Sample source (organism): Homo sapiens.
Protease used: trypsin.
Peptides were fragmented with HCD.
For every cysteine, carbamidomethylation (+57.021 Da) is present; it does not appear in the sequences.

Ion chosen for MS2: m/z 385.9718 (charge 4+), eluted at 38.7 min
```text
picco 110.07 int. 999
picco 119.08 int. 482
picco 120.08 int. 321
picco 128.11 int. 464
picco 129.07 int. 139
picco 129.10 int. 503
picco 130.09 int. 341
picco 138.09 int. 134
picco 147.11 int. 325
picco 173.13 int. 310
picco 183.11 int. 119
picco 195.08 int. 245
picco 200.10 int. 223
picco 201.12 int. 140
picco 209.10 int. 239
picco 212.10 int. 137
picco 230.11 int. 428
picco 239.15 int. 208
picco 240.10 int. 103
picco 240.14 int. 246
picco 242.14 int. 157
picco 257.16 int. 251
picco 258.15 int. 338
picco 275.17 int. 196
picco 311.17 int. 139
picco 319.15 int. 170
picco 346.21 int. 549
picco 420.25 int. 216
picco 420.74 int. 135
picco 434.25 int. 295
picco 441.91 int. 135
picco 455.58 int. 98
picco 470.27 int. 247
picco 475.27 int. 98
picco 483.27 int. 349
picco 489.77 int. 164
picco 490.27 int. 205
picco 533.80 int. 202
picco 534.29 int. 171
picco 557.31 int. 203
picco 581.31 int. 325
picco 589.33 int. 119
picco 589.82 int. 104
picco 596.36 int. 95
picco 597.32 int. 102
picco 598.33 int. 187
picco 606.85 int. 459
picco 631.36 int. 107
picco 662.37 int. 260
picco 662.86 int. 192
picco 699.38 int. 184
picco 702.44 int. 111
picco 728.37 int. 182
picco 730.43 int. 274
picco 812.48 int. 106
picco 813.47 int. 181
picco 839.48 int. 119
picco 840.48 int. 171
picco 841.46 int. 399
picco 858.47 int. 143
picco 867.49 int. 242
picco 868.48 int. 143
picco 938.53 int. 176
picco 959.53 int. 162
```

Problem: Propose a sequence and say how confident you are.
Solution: VTQVVRDFLHAQK
Conf.: confident

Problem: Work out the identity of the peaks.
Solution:
| m/z | ion |
|---|---|
| 110.07 | imm H |
| 346.21 | y3 |
| 129.10 | y1-H2O |
| 606.85 | y10++ |
| 483.27 | y4 |
| 130.09 | y1-NH3 |
| 258.15 | y2-NH3 |
| 147.11 | y1 |
| 120.08 | imm F |
| 173.13 | a2 |
| 257.16 | y2-H2O |
| 557.31 | y9++ |
| 275.17 | y2 |
| 242.14 | y4++ |
| 201.12 | b2 |
| 311.17 | b3-H2O |
| 138.09 | y2++ |
| 589.33 | b10-H2O++ |
| 183.11 | b2-H2O |
| 596.36 | y5 |

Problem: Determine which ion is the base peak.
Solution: The peak at m/z 110.07 is the ion imm H, which here means the immonium ion of histidine.

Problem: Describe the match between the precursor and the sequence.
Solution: Since the calculated m/z is 385.9703, the error works out to +3.8 ppm.

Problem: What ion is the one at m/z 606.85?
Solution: Peak m/z 606.85 -> y10++: the last 10 residues (VVRDFLHAQK), charge 2+.